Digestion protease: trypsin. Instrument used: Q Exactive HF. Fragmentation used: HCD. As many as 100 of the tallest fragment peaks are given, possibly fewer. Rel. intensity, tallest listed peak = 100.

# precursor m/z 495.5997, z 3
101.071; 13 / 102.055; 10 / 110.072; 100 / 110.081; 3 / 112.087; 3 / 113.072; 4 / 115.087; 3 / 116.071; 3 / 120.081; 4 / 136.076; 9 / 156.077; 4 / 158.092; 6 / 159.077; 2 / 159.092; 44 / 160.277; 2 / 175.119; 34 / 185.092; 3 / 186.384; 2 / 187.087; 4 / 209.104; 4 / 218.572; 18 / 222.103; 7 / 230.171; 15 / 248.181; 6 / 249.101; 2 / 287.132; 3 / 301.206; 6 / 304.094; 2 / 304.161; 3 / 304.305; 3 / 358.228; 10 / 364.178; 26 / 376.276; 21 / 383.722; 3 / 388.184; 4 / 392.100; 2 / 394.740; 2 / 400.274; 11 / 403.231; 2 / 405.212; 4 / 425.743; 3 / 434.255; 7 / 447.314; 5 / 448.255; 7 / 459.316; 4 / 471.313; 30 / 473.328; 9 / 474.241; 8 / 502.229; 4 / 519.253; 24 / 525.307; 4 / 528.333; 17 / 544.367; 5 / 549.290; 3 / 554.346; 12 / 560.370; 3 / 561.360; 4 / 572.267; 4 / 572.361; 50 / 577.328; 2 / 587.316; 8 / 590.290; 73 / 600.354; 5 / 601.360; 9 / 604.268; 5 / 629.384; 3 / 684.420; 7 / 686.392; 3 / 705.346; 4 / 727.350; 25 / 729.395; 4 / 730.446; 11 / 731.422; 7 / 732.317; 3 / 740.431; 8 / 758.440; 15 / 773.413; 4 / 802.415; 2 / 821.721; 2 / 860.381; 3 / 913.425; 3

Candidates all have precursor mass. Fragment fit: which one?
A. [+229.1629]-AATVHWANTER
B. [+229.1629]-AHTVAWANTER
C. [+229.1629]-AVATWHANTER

C. b and y ion matches: 9 for A, 7 for B and 14 for C.

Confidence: 99%
Assignments: imm. E at 102.055, imm. H at 110.072, imm. R-NH3 at 112.087, y1-NH3 at 158.092, imm. W at 159.092, y1 at 175.119, internal HA at 209.104, intact tag at 230.171, y2-NH3 at 287.132, b1 at 301.206, y2 at 304.161, y6++ at 364.178, y3-NH3 at 388.184, b2 at 400.274, y3 at 405.212, b6++ at 448.255, b3 at 471.313, y4-NH3 at 502.229, y4 at 519.253, a4 at 544.367, b4-H2O at 554.346, b4 at 572.361, y5 at 590.290, y6 at 727.350, a5 at 730.446, b5-H2O at 740.431, b5 at 758.440, y7 at 913.425